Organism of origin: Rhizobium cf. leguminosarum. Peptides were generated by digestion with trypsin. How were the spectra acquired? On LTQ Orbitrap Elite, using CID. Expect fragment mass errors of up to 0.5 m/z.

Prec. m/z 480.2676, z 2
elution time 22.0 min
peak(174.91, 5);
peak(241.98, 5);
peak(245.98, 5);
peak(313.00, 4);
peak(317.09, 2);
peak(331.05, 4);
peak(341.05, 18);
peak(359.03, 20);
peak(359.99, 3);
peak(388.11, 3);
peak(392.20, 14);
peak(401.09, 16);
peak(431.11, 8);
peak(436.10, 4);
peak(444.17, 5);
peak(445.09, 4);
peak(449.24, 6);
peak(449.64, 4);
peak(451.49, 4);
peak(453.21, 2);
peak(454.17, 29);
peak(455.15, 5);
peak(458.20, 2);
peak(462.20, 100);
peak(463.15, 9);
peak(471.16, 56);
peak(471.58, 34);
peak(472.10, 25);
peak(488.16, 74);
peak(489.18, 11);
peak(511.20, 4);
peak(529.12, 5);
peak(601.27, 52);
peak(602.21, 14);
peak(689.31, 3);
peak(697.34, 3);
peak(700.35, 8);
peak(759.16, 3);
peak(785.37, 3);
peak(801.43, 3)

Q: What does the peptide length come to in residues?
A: Residue count: 10.

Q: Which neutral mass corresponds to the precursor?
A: The neutral mass is 958.521 Da, from (m/z − 1.00728) × 2.

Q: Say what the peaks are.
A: [(174.91, "y1"), (245.98, "y2"), (317.09, "y3"), (431.11, "y4"), (488.16, "y5"), (601.27, "y6"), (700.35, "y7"), (801.43, "y8"), (401.09, "y8++"), (359.03, "b4"), (529.12, "b6"), (785.37, "b9"), (392.20, "y8-H2O++"), (241.98, "b3-H2O"), (341.05, "b4-H2O"), (454.17, "b5-H2O"), (511.20, "b6-H2O"), (331.05, "a4"), (444.17, "a5"), (471.16, "precursor-H2O++"), (359.99, "b4 13C"), (455.15, "b5-H2O 13C"), (489.18, "y5 13C"), (602.21, "y6 13C")]

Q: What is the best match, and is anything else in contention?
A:
#1 GTTVIGNAAR (99%)

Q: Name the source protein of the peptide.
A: UDP-N-acetylglucosamine 1-carboxyvinyltransferase (murA, B5ZPM0, Rhizobium leguminosarum), residues 190 to 199 (shared; other genes: 1).

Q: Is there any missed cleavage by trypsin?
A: None.